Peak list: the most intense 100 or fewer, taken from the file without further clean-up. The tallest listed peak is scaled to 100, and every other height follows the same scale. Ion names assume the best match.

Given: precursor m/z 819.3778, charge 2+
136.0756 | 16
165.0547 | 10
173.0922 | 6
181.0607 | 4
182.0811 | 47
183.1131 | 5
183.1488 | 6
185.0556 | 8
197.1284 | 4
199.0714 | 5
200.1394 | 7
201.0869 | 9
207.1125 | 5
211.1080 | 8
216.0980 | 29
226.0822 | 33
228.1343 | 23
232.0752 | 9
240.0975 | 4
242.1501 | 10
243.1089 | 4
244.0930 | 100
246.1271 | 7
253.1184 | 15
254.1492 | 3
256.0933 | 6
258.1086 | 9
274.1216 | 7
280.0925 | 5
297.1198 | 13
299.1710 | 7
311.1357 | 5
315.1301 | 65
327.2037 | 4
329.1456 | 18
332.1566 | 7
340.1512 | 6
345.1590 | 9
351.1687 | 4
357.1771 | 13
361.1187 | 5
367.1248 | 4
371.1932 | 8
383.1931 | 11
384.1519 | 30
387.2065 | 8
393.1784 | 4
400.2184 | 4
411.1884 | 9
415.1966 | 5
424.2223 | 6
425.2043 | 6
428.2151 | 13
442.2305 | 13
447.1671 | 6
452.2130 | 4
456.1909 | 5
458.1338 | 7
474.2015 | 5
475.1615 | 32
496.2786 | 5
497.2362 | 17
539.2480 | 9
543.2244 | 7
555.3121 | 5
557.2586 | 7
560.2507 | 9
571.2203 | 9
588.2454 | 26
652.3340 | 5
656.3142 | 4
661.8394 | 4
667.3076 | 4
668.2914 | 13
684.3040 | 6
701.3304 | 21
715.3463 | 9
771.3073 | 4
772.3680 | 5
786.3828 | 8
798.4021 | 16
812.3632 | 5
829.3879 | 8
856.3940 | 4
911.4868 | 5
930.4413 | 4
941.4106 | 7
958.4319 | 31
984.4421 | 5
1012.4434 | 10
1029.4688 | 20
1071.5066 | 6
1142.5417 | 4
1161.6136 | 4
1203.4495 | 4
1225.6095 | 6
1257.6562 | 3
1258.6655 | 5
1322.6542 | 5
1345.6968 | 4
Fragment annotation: {"182.0811": "y1", "253.1184": "y2", "244.0930": "b2", "315.1301": "b3", "475.1615": "b4", "588.2454": "b5", "701.3304": "b6", "829.3879": "b7", "958.4319": "b8", "1029.4688": "b9", "1142.5417": "b10", "226.0822": "b2-H2O", "297.1198": "b3-H2O", "458.1338": "b4-NH3", "571.2203": "b5-NH3", "684.3040": "b6-NH3", "812.3632": "b7-NH3", "941.4106": "b8-NH3", "1012.4434": "b9-NH3", "216.0980": "a2", "447.1671": "a4", "560.2507": "a5", "930.4413": "a8", "173.0922": "internal EA-CO", "200.1394": "internal IN-CO", "201.0869": "internal EA", "228.1343": "internal IN", "232.0752": "internal AC[+57.0215]", "240.0975": "internal QE-H2O", "242.1501": "internal LQ", "246.1271": "internal C[+57.0215]I-CO", "258.1086": "internal QE", "274.1216": "internal C[+57.0215]I", "299.1710": "internal AIN", "311.1357": "internal QEA-H2O", "329.1456": "internal QEA", "345.1590": "internal AC[+57.0215]I", "357.1771": "internal INE", "361.1187": "internal EAC[+57.0215]", "371.1932": "internal LQE", "387.2065": "internal C[+57.0215]IL", "428.2151": "internal EAIN", "442.2305": "internal LQEA", "474.2015": "internal EAC[+57.0215]I", "136.0756": "immonium Y"}
Interpretation: NEAC[+57.0215]ILQEAINEAY (confident)
Modifications: carbamidomethylation on C4 | Calculated mass: 1636.7403 Da | Backbone bonds with an ion: 11 of 13 | Source protein: NADH dehydrogenase [ubiquinone] flavoprotein 1, mitochondrial (nuo-1, Q17880) | Protein positions: 175-188 | Observed mass: 1636.741 Da

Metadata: The sample comes from Caenorhabditis elegans. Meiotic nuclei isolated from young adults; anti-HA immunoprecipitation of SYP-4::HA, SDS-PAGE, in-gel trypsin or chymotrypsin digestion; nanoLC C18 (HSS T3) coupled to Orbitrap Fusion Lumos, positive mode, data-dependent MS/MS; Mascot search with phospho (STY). Experimental condition: strain: syp-4::ha(ie29); gfp::cosa-1(meIs8); genotype: HA-tagged SYP-4, GFP-tagged COSA-1; material: meiotic nuclei from germline; time: young adult (48 hours after L1); medium: peptone-enriched nematode growth medium with E. coli OP50; treatment: bait: anti-HA antibody (SYP-4::HA); extract: anti-HA immunoprecipitation, in-gel digestion. For digestion, chymotrypsin was used.